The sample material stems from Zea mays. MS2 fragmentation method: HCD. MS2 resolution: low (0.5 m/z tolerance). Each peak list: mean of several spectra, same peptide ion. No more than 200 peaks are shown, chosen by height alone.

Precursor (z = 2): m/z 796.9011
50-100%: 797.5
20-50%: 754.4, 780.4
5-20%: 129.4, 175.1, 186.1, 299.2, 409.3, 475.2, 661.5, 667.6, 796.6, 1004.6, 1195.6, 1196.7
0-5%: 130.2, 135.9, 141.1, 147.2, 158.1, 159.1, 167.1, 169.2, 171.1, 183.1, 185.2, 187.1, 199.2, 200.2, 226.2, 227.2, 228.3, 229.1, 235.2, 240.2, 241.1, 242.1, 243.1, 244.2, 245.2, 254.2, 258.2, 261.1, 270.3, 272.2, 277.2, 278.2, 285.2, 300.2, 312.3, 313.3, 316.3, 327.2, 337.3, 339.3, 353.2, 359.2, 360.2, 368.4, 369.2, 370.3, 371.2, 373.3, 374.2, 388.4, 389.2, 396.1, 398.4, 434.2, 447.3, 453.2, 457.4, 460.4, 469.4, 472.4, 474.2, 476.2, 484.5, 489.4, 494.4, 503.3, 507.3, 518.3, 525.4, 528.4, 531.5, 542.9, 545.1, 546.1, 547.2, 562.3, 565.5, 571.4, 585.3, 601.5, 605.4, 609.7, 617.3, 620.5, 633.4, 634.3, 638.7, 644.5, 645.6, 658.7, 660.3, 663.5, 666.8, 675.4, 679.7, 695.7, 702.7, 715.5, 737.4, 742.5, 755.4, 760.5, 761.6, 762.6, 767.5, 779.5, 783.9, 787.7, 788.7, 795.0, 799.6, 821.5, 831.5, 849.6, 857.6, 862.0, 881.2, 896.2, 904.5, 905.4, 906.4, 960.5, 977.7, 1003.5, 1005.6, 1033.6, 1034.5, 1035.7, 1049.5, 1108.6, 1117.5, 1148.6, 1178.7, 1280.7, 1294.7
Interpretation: ANLVSMQSSLSDVNK 99%
PTMs: none
Formula: C65H113N19O25S
Matched intensity: 18%
Order not fixed by the main ion series: A1-N2
Ions assigned: 147.2 (y1), 261.1 (y2), 360.2 (y3), 475.2 (y4), 562.3 (y5), 675.4 (y6), 762.6 (y7), 849.6 (y8), 977.7 (y9), 1108.6 (y10), 1195.6 (y11), 1294.7 (y12), 186.1 (b2), 299.2 (b3), 398.4 (b4), 831.5 (b8), 244.2 (y2-NH3), 169.2 (b2-NH3), 158.1 (a2), 370.3 (a4), 476.2 (y4 M+1), 1196.7 (y11 M+1)